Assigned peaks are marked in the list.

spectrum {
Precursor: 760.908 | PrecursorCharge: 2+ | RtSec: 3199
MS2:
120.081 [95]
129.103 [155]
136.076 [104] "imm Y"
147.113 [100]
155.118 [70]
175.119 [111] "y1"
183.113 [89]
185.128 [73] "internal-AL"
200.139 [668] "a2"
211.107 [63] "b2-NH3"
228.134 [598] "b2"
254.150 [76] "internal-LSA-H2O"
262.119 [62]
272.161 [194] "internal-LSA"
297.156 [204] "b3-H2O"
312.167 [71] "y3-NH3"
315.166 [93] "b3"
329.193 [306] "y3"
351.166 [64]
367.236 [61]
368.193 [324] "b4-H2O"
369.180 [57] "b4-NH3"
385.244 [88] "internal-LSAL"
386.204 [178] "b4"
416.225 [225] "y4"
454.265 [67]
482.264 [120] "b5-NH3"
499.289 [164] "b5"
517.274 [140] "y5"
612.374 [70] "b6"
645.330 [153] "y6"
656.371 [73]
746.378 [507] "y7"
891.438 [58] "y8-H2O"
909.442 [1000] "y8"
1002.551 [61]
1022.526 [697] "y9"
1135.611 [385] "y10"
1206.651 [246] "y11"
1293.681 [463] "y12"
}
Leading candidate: NLSALLYTQTSPGR (firm)
Modifications: none | Molecular formula: C66H109N19O22 | Monoisotopic mass: 1519.7995 Da | Observed mass: 1519.801 Da | Residues whose order the peaks leave open: N1-L2, P12-G13

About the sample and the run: Sample: Maribacter sp. MAR_2009_72. The sample: strain: MAR_2009_72 (DSM 29384); material: cells; medium: HaHa_100V with 0.3 g/L casamino acids; treatment: galactose; dose: 2 g/L; time: harvest at OD600 0.25. Cleavage enzyme: trypsin. Precursors were fragmented using HCD; instrument: Q Exactive HF.